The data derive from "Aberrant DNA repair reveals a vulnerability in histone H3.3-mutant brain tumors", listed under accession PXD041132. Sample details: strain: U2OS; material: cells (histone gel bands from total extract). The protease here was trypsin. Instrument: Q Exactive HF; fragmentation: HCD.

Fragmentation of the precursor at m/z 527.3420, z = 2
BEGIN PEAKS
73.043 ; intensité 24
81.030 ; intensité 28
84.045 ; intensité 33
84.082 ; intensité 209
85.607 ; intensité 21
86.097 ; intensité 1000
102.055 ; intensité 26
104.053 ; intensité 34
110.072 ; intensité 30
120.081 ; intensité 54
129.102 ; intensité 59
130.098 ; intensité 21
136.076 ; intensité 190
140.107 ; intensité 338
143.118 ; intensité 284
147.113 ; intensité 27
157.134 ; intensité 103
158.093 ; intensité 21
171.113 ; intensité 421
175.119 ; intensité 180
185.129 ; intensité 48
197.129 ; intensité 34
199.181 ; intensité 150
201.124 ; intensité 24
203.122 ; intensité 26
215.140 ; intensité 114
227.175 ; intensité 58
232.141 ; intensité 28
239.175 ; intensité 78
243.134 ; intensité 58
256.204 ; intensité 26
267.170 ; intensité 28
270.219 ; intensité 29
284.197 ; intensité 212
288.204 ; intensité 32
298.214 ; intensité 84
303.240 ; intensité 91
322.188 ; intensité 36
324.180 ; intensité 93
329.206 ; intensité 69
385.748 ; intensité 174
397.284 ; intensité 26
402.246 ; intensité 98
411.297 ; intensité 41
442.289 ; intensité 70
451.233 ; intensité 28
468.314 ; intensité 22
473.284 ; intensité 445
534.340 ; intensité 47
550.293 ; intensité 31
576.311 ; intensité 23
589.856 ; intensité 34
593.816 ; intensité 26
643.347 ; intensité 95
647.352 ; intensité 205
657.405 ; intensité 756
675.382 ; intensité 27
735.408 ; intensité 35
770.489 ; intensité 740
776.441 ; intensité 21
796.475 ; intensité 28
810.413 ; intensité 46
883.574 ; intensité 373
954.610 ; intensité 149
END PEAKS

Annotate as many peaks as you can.
* 175.12 = y1 +R
* 288.20 = y2 +L
* 402.25 = y3 +N
* 473.28 = y4 +A
* 657.41 = y5 +K(+56.03)
* 329.21 = y5++
* 770.49 = y6 +L
* 385.75 = y6++
* 883.57 = y7 +I
* 442.29 = y7++
* 954.61 = y8 +A
* 171.11 = b2 +VA
* 284.20 = b3 +I
* 397.28 = b4 +L
* 158.09 = y1-NH3
* 143.12 = a2
* 256.20 = a3
* 157.13 = AI-CO internal
* 185.13 = AI internal
* 199.18 = IL-CO internal
* 227.18 = IL internal
* 270.22 = LK(+56.03)-CO internal
* 298.21 = LK(+56.03) internal
* 411.30 = ILK(+56.03) internal
* 86.10 = imm. L/I

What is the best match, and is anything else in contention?
VAILK(+56.03)ANLR (0.90)

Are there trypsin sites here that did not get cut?
The peptide contains none.

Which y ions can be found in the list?
y1, y2, y3, y4, y5, y6, y7 and y8.

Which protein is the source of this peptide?
Transitional endoplasmic reticulum ATPase (VCP, P55072), residues 654 to 662.

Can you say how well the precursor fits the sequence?
The calculated m/z equals 527.3426; accordingly, the error equals -1.1 ppm.